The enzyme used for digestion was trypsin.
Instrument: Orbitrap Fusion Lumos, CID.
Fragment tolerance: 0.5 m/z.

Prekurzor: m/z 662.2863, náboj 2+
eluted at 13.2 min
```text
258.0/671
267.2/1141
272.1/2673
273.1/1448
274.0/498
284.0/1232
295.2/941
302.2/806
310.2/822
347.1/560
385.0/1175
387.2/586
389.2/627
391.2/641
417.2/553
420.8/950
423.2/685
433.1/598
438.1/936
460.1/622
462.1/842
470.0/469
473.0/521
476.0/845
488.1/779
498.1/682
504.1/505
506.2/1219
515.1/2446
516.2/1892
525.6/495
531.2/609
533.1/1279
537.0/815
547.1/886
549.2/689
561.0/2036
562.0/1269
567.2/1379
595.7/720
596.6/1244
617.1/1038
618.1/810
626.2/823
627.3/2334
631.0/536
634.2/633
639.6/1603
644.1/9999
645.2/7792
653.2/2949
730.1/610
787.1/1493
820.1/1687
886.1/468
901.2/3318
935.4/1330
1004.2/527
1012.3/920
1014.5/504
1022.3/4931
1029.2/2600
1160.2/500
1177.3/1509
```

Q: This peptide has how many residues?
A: Length: 10 residues.

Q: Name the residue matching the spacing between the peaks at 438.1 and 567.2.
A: The separation is 129.1, consistent with glutamate (E) at residue mass 129.0.

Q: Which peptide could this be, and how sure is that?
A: MYQNGYEQYK
Confidence in the match: near certain, 99%

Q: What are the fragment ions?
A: {"y2": 310.2, "b3": 423.2, "y3": 438.1, "y8^2": 515.1, "b4": 537.0, "y4-H2O": 549.2, "y4": 567.2, "y9^2": 596.6, "precursor-H2O^2": 653.2, "y5": 730.1, "y6": 787.1, "b7": 886.1, "y7": 901.2, "y8-NH3": 1012.3, "y8": 1029.2, "b9-NH3": 1160.2, "b9": 1177.3}

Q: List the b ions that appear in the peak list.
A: b3, b4, b7 and b9.